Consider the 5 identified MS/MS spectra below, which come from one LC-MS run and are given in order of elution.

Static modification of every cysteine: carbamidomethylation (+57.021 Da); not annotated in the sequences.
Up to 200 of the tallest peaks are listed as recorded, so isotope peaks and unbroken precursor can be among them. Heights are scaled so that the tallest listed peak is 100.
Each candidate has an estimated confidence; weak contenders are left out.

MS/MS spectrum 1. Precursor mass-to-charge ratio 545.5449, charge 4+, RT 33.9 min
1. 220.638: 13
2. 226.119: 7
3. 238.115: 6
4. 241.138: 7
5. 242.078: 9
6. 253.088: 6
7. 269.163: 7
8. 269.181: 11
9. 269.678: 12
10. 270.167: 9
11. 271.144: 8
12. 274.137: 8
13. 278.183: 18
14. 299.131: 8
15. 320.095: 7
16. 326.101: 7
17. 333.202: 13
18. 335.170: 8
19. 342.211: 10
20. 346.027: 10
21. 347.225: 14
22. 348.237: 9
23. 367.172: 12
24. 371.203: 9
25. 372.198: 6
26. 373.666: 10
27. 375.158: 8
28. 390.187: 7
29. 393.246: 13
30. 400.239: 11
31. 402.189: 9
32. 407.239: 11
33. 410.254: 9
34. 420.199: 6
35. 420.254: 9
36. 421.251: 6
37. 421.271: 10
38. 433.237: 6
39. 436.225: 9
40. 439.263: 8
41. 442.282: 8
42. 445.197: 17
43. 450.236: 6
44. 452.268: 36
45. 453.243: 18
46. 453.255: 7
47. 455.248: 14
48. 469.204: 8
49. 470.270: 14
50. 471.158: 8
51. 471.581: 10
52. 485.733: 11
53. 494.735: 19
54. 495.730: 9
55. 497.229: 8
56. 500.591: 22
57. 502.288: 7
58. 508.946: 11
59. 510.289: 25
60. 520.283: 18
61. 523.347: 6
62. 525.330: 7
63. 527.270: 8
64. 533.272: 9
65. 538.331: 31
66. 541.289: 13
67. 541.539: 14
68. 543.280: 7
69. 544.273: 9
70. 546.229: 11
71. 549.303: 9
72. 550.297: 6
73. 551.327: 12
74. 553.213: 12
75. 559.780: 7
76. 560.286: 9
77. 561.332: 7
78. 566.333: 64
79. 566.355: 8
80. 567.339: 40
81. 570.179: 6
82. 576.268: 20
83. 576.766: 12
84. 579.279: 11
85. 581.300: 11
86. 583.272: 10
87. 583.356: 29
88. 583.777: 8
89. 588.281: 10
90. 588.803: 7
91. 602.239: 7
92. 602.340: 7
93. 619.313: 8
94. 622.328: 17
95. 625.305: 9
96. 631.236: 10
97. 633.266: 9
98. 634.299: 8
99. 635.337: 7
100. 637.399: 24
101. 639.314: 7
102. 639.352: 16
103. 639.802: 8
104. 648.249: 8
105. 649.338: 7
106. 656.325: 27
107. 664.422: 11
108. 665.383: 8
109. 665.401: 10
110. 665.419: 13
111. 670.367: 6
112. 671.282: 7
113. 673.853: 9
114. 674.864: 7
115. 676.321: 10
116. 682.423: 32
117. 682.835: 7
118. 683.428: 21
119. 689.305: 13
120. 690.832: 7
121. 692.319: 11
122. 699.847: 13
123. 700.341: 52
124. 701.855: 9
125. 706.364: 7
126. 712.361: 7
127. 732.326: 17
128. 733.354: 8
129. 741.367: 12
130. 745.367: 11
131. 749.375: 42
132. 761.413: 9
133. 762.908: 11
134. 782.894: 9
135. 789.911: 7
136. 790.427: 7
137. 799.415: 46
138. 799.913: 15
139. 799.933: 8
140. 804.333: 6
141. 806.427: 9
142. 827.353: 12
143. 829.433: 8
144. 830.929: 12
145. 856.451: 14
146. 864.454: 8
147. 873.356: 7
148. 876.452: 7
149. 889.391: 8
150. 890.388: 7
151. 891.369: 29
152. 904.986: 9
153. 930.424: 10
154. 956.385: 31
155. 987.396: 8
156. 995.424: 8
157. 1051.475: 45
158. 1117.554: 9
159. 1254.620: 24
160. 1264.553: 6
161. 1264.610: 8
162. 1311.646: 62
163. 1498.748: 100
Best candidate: QKNVIVVSGHDHNLQYISK (firm, 99%)
PTMs: none
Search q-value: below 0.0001
Neutral mass: 2178.150 Da
Residues the ladder does not order: Q1-N3, D11-H12, N13-Q15, S18-K19
Ion assignments:
b6-NH3(2+)	333.202
internal KNV	342.211
y3	347.225
b3	371.203
y7(2+)	433.237
b4-NH3	453.243
b4	470.270
y4	510.289
precursor-NH3(4+)	541.289
precursor-NH3(4+) iso1	541.539
b5-NH3	566.333
b5-NH3 iso1	567.339
b5	583.356
b17(3+)	649.338
y11(2+)	656.325
b6-NH3	665.401
b6	682.423
b6 iso1	683.428
y12-H2O(2+)	690.832
y12(2+)	699.847
b13-NH3(2+)	706.364
y13(2+)	749.375
y14-H2O(2+)	789.911
y16(2+)	904.986
y9	1117.554
y10	1254.620
y11	1311.646

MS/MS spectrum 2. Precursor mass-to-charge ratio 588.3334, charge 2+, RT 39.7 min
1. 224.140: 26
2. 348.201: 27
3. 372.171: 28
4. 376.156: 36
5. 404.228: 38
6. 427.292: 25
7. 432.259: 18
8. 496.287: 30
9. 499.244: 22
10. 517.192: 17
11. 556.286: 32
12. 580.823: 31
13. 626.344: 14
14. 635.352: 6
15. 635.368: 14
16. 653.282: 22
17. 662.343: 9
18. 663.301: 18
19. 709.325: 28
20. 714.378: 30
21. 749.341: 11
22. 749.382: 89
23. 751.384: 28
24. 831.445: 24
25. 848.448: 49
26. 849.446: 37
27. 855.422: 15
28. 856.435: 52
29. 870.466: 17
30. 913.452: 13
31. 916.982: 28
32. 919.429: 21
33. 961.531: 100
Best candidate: TIIVDSTVTAR (good, 90%)
PTMs: none
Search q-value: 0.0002
Neutral mass: 1174.652 Da
Residues the ladder does not order: T1-I2, D5-R11
Ion assignments:
b4	427.292
y7	749.382
y8	848.448
y8 iso1	849.446
y9	961.531

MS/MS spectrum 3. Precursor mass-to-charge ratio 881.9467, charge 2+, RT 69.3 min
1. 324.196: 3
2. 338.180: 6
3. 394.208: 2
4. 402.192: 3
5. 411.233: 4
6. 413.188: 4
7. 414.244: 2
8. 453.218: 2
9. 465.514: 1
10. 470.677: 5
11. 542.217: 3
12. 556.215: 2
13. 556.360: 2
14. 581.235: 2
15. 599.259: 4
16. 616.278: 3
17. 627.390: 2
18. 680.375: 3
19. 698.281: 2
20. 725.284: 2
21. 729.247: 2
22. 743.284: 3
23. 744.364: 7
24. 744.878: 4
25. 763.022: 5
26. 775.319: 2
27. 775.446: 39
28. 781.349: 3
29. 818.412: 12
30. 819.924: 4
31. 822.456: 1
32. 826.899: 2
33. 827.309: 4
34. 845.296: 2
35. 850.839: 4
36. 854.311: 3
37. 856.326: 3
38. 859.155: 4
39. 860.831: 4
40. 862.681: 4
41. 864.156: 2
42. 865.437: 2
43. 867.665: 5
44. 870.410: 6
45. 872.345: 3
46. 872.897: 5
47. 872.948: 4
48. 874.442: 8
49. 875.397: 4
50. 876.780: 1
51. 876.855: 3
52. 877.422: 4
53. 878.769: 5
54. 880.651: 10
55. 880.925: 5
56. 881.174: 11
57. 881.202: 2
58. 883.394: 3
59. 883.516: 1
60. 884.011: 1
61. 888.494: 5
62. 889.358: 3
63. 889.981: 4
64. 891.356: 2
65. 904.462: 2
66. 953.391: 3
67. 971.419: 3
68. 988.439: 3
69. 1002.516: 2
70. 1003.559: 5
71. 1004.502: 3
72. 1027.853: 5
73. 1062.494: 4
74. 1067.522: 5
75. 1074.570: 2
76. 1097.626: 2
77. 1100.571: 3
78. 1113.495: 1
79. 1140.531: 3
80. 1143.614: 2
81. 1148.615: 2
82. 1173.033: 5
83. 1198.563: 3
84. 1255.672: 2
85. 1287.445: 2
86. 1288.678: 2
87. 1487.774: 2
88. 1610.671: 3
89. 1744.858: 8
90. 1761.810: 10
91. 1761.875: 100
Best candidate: QFGPEGGSEVPILNYR (good, 90%)
PTMs: none
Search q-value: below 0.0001
Neutral mass: 1761.879 Da
Residues the ladder does not order: Q1-F2, G3-G6, G7-S8, P11-I12, L13-N14, Y15-R16
Ion assignments:
y2	338.180
b4-NH3	413.188
b5-NH3	542.217
b6	616.278
y14(2+)	744.364
y6	775.446
b9-NH3	872.345
precursor-H2O(2+)	872.948
b9	889.358
b10-NH3	971.419
b10	988.439
y8	1003.559
b12	1198.563
y14	1487.774

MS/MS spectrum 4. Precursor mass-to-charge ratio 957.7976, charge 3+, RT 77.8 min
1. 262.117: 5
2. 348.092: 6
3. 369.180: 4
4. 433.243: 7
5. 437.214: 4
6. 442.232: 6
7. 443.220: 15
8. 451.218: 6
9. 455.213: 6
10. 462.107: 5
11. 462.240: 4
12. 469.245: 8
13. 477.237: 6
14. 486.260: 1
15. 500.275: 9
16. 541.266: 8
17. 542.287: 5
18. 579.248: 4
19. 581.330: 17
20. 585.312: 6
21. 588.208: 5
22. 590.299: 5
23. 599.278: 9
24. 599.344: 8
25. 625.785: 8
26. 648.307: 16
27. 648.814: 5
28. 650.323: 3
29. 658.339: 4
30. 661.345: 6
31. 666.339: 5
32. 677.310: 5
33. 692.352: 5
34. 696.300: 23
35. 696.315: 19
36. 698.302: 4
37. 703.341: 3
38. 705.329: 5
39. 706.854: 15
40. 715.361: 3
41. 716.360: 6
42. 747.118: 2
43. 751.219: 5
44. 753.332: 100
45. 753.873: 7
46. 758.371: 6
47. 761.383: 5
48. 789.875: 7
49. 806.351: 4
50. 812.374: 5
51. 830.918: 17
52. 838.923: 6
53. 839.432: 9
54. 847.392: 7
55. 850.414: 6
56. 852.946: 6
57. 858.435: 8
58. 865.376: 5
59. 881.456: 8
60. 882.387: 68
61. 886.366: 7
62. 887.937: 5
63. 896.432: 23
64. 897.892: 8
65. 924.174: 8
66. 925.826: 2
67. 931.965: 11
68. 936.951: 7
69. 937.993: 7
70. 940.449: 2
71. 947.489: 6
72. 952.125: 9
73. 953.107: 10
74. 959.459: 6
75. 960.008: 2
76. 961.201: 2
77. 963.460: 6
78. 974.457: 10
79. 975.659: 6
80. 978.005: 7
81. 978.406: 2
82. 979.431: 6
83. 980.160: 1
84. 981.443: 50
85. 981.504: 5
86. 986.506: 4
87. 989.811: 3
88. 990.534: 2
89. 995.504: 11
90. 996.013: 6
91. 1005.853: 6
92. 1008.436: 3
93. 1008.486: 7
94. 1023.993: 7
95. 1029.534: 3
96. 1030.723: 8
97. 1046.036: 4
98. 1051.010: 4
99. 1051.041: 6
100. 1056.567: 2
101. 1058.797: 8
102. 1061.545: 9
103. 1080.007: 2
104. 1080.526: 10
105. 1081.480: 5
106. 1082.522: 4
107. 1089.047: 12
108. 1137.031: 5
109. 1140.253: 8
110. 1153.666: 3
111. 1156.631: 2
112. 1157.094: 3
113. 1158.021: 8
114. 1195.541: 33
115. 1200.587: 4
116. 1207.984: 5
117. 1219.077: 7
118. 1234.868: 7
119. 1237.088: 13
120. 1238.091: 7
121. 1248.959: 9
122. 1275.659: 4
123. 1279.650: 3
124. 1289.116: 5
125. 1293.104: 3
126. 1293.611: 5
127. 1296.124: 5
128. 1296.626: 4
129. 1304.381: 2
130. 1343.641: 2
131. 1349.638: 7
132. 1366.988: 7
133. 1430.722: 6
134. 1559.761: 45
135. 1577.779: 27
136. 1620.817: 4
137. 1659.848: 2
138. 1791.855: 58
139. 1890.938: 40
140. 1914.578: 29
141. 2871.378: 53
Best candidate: EGVITVEEAKGTDTFVDVVEGMQFDR (good, 90%)
PTMs: none
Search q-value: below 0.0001
Neutral mass: 2870.371 Da
Residues the ladder does not order: E1-I4, E7-K10, G11-T14, M22-Q23, F24-R26
Ion assignments:
y3	437.214
b5	500.275
b6-H2O	581.330
b6	599.344
y5	696.315
b14-H2O(2+)	706.854
y6	753.332
b16(2+)	838.923
b8-H2O	839.432
y7	882.387
b17-NH3(2+)	887.937
b17(2+)	896.432
b18-H2O(2+)	936.951
precursor-NH3(3+)	952.125
y17-H2O(2+)	963.460
y8	981.443
b19-H2O(2+)	986.506
b19(2+)	995.504
b19(2+) iso1	996.013
b20-H2O(2+)	1051.041
b10	1056.567
b21-NH3(2+)	1080.007
y9	1080.526
y20(2+)	1137.031
y10	1195.541
y22(2+)	1237.088
b14	1430.722
b15-H2O	1559.761
b15	1577.779
b16-NH3	1659.848
b17	1791.855
b18	1890.938
precursor	2871.378

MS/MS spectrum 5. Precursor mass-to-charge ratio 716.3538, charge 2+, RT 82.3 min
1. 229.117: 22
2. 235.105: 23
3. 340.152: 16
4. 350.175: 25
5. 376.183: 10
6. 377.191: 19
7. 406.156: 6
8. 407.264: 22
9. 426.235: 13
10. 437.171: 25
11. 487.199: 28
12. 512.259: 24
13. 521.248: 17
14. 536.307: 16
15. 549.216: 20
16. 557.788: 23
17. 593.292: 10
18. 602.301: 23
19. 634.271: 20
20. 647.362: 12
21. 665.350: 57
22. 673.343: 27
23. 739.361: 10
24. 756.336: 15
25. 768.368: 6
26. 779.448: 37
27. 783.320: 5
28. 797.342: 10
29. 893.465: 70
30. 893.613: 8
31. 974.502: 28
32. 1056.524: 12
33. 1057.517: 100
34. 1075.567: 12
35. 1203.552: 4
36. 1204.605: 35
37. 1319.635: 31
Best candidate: IDFYDLEEFLK (firm, 99%)
PTMs: none
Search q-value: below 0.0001
Neutral mass: 1430.693 Da
Residues the ladder does not order: I1-D2, D5-L6, F9-K11
Ion assignments:
b2	229.117
b3	376.183
y3	407.264
internal DLEE	487.199
b4-H2O	521.248
y4	536.307
y9-H2O(2+)	593.292
y9(2+)	602.301
y5	665.350
y7	893.465
y8	1056.524

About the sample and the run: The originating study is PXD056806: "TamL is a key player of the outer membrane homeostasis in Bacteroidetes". Source species: Flavobacterium johnsoniae. Sample details: medium: CYE medium. The peptides result from digestion with trypsin. Measurements were performed with timsTOF Pro as the instrument.